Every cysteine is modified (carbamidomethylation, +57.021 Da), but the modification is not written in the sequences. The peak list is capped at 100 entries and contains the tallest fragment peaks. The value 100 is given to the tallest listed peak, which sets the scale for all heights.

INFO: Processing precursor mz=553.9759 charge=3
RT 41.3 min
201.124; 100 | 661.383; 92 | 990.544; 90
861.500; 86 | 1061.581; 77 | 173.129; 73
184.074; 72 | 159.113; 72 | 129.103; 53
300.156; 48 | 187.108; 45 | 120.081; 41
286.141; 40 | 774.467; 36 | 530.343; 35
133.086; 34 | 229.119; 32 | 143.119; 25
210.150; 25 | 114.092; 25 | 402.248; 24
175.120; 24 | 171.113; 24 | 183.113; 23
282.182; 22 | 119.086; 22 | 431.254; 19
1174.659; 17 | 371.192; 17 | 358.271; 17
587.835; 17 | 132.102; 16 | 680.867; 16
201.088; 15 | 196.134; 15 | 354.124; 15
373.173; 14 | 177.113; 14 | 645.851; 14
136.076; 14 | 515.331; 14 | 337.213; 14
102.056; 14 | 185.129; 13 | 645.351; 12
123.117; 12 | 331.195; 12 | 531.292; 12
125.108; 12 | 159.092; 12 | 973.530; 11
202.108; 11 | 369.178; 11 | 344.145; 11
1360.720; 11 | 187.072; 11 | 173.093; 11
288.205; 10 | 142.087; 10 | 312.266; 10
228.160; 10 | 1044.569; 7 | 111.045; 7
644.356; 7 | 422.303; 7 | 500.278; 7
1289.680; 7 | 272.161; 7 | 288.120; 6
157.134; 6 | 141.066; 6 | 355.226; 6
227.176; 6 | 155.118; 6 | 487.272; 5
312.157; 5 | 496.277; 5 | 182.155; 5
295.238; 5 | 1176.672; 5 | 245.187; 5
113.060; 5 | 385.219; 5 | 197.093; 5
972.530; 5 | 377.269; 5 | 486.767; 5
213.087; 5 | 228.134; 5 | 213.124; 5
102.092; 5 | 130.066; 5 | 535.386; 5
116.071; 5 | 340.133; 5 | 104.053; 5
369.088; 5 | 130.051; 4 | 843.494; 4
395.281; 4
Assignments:
- y1, 175.12
- y2, 288.21
- y3, 402.25
- y4, 530.34
- y5, 661.38
- y5 2+, 331.20
- y6, 774.47
- y7, 861.50
- y7 2+, 431.25
- y8, 990.54
- y9, 1061.58
- y9 2+, 531.29
- y10, 1174.66
- y10 2+, 587.84
- y11, 1289.68
- y11 2+, 645.35
- y12, 1360.72
- y12 2+, 680.87
- y13 3+, 487.27
- b2, 201.12
- y3-NH3, 385.22
- y5-NH3, 644.36
- y7-H2O, 843.49
- y8-H2O, 972.53
- y8-H2O 2+, 486.77
- b2-H2O, 183.11
- b3-H2O, 282.18
- a2, 173.13
- internal VA-CO, 143.12
- internal LA-CO, 157.13
- internal SV-CO, 159.11
- internal VA, 171.11
- internal AE-CO, 173.09
- internal LA, 185.13
- internal AD, 187.07
- internal SV, 187.11
- internal AE, 201.09
- internal NL, 228.13
- internal DL, 229.12
- internal VAD, 286.14
- internal AES, 288.12
- internal ADL, 300.16
- internal ADLA, 371.19
- internal SVAD, 373.17
- immonium E, 102.06
- immonium M, 104.05
- y11 2+ isotope, 645.85
Best hit: LSVADLAESIMKNLR (very strong)
PTMs: none
Calculated monoisotopic mass: 1658.9025 Da
Precursor error: +2.0 ppm
Explained intensity: 66%
Protein: L-lactate dehydrogenase A chain (LDHA, P00338)
Residues: 254-268
Organism: Homo sapiens
Neutral mass: 1658.906 Da
Stretches of unproven order: L1-S2

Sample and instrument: Species: Homo sapiens. Experimental condition: strain: EBV-transformed B-lymphoblastoid cell line; material: cells; medium: RPMI with 10% fetal calf serum; extract: HLA-DQ bound peptides, anti-DQ affinity purification and acid elution; method: nano-LC C18, Q Exactive data-dependent acquisition, positive mode. Fragmentation type: HCD.